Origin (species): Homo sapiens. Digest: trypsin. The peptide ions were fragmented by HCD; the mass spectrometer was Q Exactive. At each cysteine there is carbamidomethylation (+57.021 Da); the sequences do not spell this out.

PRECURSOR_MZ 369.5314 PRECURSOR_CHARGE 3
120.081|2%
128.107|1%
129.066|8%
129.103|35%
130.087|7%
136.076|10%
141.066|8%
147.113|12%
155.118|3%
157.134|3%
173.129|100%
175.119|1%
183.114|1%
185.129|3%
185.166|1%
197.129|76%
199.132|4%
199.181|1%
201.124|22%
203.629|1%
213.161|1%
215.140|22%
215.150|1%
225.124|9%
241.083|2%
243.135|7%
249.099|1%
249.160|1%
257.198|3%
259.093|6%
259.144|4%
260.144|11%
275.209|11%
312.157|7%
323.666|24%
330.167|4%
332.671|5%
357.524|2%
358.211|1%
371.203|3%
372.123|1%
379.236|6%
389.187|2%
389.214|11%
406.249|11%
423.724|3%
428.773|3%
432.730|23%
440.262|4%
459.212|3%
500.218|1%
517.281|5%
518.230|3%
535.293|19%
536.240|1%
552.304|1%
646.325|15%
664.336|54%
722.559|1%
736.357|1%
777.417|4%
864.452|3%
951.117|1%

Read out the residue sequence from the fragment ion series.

Precursor m/z 369.5314 at 3+ works out to 1105.572 Da neutral mass.

y series, read from the C-terminus, beginning at water plus a proton (19.018):
y1 147.113: +128.095 = K
y2 275.209: +128.096 = K
y3 406.249: +131.040 = M
y4 535.293: +129.044 = E
y5 664.336: +129.043 = E
y6 777.417: +113.081 = L/I
y7 864.452: +87.035 = S
Subtracting the last y ion from MH+: 242.13 = a gap that may be E + L/I, or K + N (this step gives no order)

b series, reading in from the N-terminus, initial value a proton (1.007):
b2 243.135: +242.128 = a gap that may be E + L/I, or K + N (this step gives no order)
b3 330.167: +87.032 = S

So far the sequence reads [242.128]SLEEMKK, with masses in place of the unread parts. Any L could be I.

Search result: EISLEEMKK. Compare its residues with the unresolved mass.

242.128 Da is EI, whose residues add up to 242.127.
Peptide mass: 1105.569 Da (calculated).

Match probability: 99%
Peak annotations:
147.113 → y1
275.209 → y2
406.249 → y3
203.629 → y3(2+)
535.293 → y4
664.336 → y5
332.671 → y5(2+)
777.417 → y6
389.214 → y6(2+)
864.452 → y7
432.730 → y7(2+)
243.135 → b2
330.167 → b3
129.103 → y1-H2O
130.087 → y1-NH3
257.198 → y2-H2O
517.281 → y4-H2O
259.144 → y4-H2O(2+)
646.325 → y5-H2O
323.666 → y5-H2O(2+)
423.724 → y7-H2O(2+)
225.124 → b2-H2O
312.157 → b3-H2O
215.140 → a2
173.129 → IS-CO internal
183.114 → IS-H2O internal
201.124 → IS internal
241.083 → EE-H2O internal
259.093 → EE internal
260.144 → MK internal
389.187 → EMK internal
459.212 → SLEE internal
518.230 → EEMK internal